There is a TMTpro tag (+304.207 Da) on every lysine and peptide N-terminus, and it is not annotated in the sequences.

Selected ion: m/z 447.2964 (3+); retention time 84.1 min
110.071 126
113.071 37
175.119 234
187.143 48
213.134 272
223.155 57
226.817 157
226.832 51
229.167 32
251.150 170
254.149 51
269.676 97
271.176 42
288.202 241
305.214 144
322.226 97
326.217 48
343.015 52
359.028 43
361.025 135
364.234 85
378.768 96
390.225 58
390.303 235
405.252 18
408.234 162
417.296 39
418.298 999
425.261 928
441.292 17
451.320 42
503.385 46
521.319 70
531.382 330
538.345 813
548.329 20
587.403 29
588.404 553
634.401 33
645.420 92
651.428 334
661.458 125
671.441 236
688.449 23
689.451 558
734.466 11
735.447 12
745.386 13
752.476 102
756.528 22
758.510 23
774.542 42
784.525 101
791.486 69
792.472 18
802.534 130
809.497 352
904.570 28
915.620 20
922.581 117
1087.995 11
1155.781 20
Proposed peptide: LLGTLIHLR
Estimated probability: 99%
Elemental formula: C56[13C]7H111N15[15N]2O14 | Monoisotopic mass: 1338.8672 Da | Error: +0.1 ppm | Matched intensity: 87% | Backbone bonds with an ion: 8 of 8
Annotation: 418.30 [b1]; 425.26 [y3]; 538.35 [y4]; 689.45 [b4]; 588.40 [b3]; 809.50 [y7]; 651.43 [y5]; 531.38 [b2]; 213.13 [y3++]; 288.20 [y2]; 671.44 [b4-H2O]; 390.30 [a1]; 175.12 [y1]; 251.15 [internal IH]; 408.23 [y3-NH3]; 305.21 [cleaved tag]; 802.53 [b5]; 110.07 [immonium H]; 661.46 [a4]; 922.58 [y8]; 752.48 [y6]; 784.53 [b5-H2O]; 269.68 [y4++]; 364.23 [internal LIH]; 521.32 [y4-NH3]; 791.49 [y7-H2O]; 223.16 [internal IH-CO]; 326.22 [y5++]; 503.39 [a2]; 271.18 [y2-NH3]; 774.54 [a5]; 634.40 [y5-NH3]; 904.57 [y8-H2O]; 915.62 [b6]; 405.25 [y7++]; 792.47 [y7-NH3]; 441.29 [prec-H2O+++]; 735.45 [y6-NH3]; 734.47 [y6-H2O]

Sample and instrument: The protein sample was treated with trypsin for digestion. MS used: Orbitrap Fusion Lumos.